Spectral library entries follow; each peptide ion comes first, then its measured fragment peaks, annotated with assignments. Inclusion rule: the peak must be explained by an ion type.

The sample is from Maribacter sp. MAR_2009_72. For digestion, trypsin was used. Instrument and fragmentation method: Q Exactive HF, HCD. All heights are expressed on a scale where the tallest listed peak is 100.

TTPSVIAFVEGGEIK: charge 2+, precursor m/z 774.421
	120.08 [6] imm. F
	129.10 [11] y1-H2O
	130.09 [24] y1-NH3
	147.11 [14] y1
	159.11 [3] SV-CO internal
	175.11 [24] a2
	185.09 [37] b2-H2O
	187.11 [3] SV internal
	203.10 [20] b2
	244.09 [3] EGG internal
	260.20 [13] y2
	266.15 [56] PSV-H2O internal
	284.16 [56] PSV internal
	369.18 [4] b4-H2O
	371.23 [4] y3-H2O
	397.25 [19] PSVI internal
	446.26 [5] y4
	468.28 [8] PSVIA internal
	503.28 [25] y5
	615.35 [7] PSVIAF internal
	632.33 [24] y6
	673.37 [16] y13^2
	731.39 [28] y7
	878.46 [65] y8
	949.50 [100] y9
	1062.58 [79] y10
	1161.65 [23] y11
	1248.69 [22] y12
	1345.74 [26] y13
Probability correct: 99%

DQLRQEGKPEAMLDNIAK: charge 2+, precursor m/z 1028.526
	218.15 [16] y2
	244.09 [18] b2
	298.14 [14] PEA internal
	429.18 [11] PEAM internal
	445.28 [75] y4
	513.28 [18] b4
	560.31 [16] y5
	673.39 [17] y6
	770.38 [38] b6
	806.40 [25] b14^2
	863.42 [39] b15^2
	875.47 [20] y8
	919.97 [46] b16^2
	946.97 [12] b17-NH3^2
	955.49 [100] b8
	962.50 [16] y17-NH3^2
	971.01 [59] y17^2
	1019.52 [41] precursor-H2O^2
	1020.02 [85] precursor-NH3^2
	1101.56 [66] y10
	1181.60 [23] b10
	1252.62 [13] b11
	1286.69 [20] y12
	1383.67 [12] b12
	1496.75 [28] b13
	1611.78 [52] b14
Probability correct: 99%